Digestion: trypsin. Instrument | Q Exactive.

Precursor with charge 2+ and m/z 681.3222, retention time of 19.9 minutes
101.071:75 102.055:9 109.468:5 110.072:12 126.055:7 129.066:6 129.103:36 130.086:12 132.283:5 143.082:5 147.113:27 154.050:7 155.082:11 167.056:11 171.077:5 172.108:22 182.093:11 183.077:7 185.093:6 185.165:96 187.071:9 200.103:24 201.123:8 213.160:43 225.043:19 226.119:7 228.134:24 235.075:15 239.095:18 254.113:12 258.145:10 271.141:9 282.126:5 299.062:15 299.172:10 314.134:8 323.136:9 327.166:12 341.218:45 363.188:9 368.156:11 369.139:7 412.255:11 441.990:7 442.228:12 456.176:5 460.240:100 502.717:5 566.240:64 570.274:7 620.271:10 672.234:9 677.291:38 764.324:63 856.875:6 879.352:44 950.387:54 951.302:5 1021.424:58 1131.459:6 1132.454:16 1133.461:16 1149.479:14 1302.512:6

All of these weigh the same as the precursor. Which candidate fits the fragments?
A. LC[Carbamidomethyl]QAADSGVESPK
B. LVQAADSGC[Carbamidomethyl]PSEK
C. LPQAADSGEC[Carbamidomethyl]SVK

LVQAADSGC[Carbamidomethyl]PSEK, listed as B.

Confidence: 99%
Peak labels: 101.071 immonium Q, 102.055 immonium E, 129.103 y1-H2O, 130.086 y1-NH3, 143.082 internal AA, 147.113 y1, 172.108 internal QA-CO, 185.093 internal PS, 185.165 a2, 187.071 internal AD, 200.103 internal QA, 213.160 b2, 228.134 internal VQ, 258.145 y2-H2O, 271.141 internal QAA, 299.172 internal VQA, 314.134 internal PSE, 341.218 b3, 363.188 y3, 412.255 b4, 442.228 y4-H2O, 460.240 y4, 566.240 y11-H2O^2, 620.271 y5, 677.291 y6, 764.324 y7, 879.352 y8, 950.387 y9, 1021.424 y10, 1132.454 y11-NH3, 1133.461 y11-NH3 isotope, 1149.479 y11